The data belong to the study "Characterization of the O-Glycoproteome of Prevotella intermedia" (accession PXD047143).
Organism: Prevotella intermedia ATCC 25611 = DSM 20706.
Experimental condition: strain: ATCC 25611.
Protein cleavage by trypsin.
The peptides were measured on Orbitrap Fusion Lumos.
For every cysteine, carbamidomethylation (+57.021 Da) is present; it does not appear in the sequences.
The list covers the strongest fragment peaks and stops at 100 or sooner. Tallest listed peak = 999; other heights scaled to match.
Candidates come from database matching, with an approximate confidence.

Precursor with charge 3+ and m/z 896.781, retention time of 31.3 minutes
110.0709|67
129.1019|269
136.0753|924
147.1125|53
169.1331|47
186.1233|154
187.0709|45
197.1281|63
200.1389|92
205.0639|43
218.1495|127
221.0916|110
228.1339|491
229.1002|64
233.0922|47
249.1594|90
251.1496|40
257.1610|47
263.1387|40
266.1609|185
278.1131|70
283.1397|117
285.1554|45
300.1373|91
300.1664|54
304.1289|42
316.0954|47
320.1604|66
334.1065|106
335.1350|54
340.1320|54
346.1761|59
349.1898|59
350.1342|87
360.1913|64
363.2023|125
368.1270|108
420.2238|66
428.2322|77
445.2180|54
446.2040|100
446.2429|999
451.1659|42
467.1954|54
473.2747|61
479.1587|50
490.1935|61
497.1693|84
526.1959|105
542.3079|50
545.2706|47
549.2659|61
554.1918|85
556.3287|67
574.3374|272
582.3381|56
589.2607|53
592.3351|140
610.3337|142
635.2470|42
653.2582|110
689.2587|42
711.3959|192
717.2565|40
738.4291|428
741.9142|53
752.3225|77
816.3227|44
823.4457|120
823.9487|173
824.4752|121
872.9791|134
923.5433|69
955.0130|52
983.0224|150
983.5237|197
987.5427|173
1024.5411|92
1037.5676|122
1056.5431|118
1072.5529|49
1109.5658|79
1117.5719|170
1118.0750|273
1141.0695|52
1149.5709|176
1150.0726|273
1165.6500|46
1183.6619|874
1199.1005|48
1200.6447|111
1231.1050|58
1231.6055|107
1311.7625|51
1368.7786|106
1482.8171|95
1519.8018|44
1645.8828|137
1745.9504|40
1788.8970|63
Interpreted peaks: {"y1 +K": 147.11, "y2 +A": 218.15, "y3 +M": 349.19, "y4 +P": 446.24, "y5 +K": 574.34, "y6 +H": 711.40, "y7 +L": 824.48, "y8 +Y": 987.54, "y10 +PV": 1183.66, "y10^2": 592.34, "y11 +K": 1311.76, "y12 +G": 1368.78, "y13 +N": 1482.82, "y13^2": 741.91, "y14 +Y": 1645.88, "y14^2": 823.45, "y15^2 +V": 872.98, "y17^2 +GY": 983.02, "y18^2 +M[Oxidation]": 1056.54, "y20^2 +GE": 1149.57, "y21^2 +Y": 1231.11, "b3 +GGI": 228.13, "y1-H2O": 129.10, "y4-H2O": 428.23, "y18-CH4SO^2": 1024.54, "y20-CH4SO^2": 1117.57, "y21-CH4SO^2": 1199.10, "a3": 200.14, "int. PV-CO": 169.13, "int. GK": 186.12, "int. GE": 187.07, "int. PV": 197.13, "int. M[Oxidation]G": 205.06, "int. YG": 221.09, "int. PM": 229.10, "int. LH": 251.15, "int. YV": 263.14, "int. HK": 266.16, "int. YN": 278.11, "int. PMA": 300.14, "int. NGK": 300.17, "int. GEM[Oxidation]-H2O": 316.10, "int. GYV": 320.16, "int. GEM[Oxidation]": 334.11, "int. YNG": 335.14, "int. YGE": 350.13, "int. PVY": 360.19, "int. M[Oxidation]GY": 368.13, "int. M[Oxidation]GYV": 467.20, "int. PVYL": 473.27, "int. YGEM[Oxidation]": 497.17, "int. YLHK": 542.31, "int. PVYLH": 610.33, "int. PVYLHK": 738.43, "imm. H": 110.07, "imm. Y": 136.08, "y14^2 isotope": 823.95, "y17^2 isotope": 983.52, "y20-CH4SO^2 isotope": 1118.08, "y20^2 isotope": 1150.07, "y21^2 isotope": 1231.61}
Hits:
1) GGIYGEM[Oxidation]GYVYNGKPVYLHKPMAK (low, 50%)
2) GGLYGEM[Oxidation]GYVYNGKPVYLHKPMAK (low, 50%)
These differ only by I and L, which have the same mass.
Neutral mass: 2687.321 Da